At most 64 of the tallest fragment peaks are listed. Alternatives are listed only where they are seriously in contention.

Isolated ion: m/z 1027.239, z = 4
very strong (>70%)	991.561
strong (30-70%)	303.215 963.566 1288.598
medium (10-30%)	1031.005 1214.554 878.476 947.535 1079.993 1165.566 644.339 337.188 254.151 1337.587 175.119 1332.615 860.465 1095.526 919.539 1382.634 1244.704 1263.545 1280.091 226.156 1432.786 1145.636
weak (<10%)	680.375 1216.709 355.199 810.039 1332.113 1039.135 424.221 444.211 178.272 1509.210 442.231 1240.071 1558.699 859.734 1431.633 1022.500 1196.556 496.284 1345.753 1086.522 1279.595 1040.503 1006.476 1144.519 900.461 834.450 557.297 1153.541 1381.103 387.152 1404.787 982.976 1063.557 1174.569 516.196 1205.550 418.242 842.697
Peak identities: none
First choice: none found

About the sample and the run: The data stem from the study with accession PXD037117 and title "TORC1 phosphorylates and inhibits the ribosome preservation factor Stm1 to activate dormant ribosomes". The study's record names Saccharomyces cerevisiae and Homo sapiens. Recorded for this sample: extract: phosphopeptides (Fe(III)-IMAC enrichment). The mass spectrometer used for acquisition was Orbitrap Fusion Lumos.